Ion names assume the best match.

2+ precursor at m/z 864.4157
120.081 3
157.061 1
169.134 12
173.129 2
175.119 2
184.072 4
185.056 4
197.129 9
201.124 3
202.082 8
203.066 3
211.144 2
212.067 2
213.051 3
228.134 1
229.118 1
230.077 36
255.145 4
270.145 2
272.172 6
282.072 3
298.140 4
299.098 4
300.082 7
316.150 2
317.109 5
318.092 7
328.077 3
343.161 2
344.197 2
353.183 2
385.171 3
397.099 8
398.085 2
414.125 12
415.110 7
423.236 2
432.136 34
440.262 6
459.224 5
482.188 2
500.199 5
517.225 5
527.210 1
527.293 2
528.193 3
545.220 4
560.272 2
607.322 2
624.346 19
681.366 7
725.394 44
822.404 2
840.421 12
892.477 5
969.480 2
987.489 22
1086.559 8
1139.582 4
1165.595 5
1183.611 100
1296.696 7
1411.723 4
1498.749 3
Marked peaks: 175.12 y1 +R, 272.17 y2 +P, 440.26 y4 +PA, 527.29 y5 +S, 624.35 y6 +P, 725.39 y7 +T, 840.42 y8 +D, 987.49 y9 +F, 1086.56 y10 +V, 1183.61 y11 +P, 1296.70 y12 +L, 1411.72 y13 +D, 1498.75 y14 +S, 230.08 b2 +ND, 317.11 b3 +S, 432.14 b4 +D, 545.22 b5 +L, 255.15 y2-NH3, 423.24 y4-NH3, 607.32 y6-NH3, 822.40 y8-H2O, 969.48 y9-H2O, 1165.60 y11-H2O, 212.07 b2-H2O, 213.05 b2-NH3, 299.10 b3-H2O, 300.08 b3-NH3, 414.13 b4-H2O, 415.11 b4-NH3, 527.21 b5-H2O, 528.19 b5-NH3, 202.08 a2, 517.23 a5, 169.13 internal PV-CO, 185.06 internal DS-H2O, 197.13 internal PV, 201.12 internal DL-CO, 203.07 internal DS, 211.14 internal LP, 229.12 internal DL, 298.14 internal SDL-H2O, 316.15 internal SDL, 318.09 internal DSD, 344.20 internal PVF, 353.18 internal PSPA, 459.22 internal PVFD, 560.27 internal PVFDT, 120.08 immonium F
Possible identities: {"NDSDLPVFDTPSPAPR": "secure, 99%"}
PTMs: none | Chemical formula: C75H114N20O27 | Calculated monoisotopic mass: 1726.8162 Da | Intensity explained: 89% | Bonds covered: 13 of 15 | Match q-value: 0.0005 | Stretches of unproven order: N1-D2, P13-A14

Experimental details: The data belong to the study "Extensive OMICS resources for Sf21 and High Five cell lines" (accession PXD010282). Species listed for the study: Spodoptera frugiperda and Trichoplusia ni. Conditions of this sample: strain: Sf21; material: cells; extract: tryptic peptides, high pH reversed-phase prefractionated; method: MaxQuant Andromeda peak list, HCD FTMS. The sample was digested using trypsin. Fragments with a clear isotope pattern were recalculated as singly charged ions.